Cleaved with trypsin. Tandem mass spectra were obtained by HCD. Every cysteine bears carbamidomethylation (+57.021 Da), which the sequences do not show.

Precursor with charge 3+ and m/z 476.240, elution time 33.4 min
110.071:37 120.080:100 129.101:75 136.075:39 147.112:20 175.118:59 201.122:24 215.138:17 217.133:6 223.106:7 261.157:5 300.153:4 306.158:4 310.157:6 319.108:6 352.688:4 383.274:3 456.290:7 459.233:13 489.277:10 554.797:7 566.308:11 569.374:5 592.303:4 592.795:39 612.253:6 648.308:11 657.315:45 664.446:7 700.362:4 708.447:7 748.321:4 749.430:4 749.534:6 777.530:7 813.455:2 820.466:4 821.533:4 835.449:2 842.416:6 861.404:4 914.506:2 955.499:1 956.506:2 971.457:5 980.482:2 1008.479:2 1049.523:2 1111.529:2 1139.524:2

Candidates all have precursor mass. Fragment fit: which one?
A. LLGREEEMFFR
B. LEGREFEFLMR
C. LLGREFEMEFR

Answer: B, LEGREFEFLMR. Series b and y, matched ions: 2 for A, 10 for B and 2 for C.

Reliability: near certain
Interpreted peaks: 120.080: F immonium, 175.118: y(1), 657.315: y(10)^2+, 592.795: y(9)^2+, 215.138: a(2), 566.308: y(4), 648.308: y(10)-18^2+, 842.416: y(6), 261.157: int FL, 971.457: y(7), 306.158: y(2), 861.404: b(7), 300.153: b(3), 1008.479: b(8), 980.482: a(8)